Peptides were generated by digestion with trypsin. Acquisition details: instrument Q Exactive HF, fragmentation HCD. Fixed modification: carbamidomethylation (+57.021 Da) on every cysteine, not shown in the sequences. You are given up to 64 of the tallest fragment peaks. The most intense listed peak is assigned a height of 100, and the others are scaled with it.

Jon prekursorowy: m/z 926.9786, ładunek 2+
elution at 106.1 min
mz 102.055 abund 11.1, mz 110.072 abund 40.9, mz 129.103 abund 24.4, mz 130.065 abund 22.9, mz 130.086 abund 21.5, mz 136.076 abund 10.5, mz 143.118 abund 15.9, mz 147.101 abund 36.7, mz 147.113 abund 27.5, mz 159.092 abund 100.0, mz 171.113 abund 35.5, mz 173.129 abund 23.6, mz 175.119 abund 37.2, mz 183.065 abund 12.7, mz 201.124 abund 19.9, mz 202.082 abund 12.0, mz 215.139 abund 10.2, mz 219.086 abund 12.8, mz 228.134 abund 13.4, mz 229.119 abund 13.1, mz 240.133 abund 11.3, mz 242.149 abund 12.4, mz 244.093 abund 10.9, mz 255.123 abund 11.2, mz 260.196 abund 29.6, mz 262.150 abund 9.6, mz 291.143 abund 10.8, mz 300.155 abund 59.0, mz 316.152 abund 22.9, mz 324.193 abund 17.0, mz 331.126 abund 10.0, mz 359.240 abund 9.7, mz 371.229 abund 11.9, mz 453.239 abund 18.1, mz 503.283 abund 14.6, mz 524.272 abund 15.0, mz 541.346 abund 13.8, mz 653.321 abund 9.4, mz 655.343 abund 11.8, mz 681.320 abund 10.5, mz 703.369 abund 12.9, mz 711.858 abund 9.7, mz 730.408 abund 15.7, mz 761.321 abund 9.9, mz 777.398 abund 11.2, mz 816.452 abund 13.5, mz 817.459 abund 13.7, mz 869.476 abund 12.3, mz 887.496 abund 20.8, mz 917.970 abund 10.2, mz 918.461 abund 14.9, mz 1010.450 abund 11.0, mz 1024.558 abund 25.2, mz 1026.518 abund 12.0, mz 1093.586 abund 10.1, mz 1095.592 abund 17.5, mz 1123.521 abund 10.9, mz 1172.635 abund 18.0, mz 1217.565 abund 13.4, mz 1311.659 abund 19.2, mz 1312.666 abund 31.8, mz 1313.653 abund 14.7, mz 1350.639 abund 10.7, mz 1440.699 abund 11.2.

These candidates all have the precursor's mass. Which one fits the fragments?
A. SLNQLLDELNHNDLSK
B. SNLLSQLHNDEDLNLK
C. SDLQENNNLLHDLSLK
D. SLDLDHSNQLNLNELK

D = SLDLDHSNQLNLNELK. Count the b and y ions that match: 2 for A, 3 for B, 3 for C and 12 for D.

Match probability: 0.99
What each peak is: 102.055 = E immonium; 110.072 = H immonium; 129.103 = y1-H2O; 130.086 = y1-NH3; 147.113 = y1; 173.129 = a2; 201.124 = b2; 260.196 = y2; 316.152 = b3; 371.229 = y3-H2O; 503.283 = y4; 653.321 = a6; 655.343 = y11 2+; 681.320 = b6; 730.408 = y6; 917.970 = parent-H2O 2+; 918.461 = parent-NH3 2+; 1010.450 = b9; 1123.521 = b10; 1172.635 = y10; 1350.639 = b12
Another precursor seems to contribute: VAELQSEAHALSQELAR, 2+, precursor 926.49. Ions: 171.113 = b2; 175.119 = y1; 300.155 = b3; 359.240 = y3; 703.369 = y6; 816.452 = y7; 887.496 = y8; 1024.558 = y9; 1095.592 = y10; 1311.659 = y12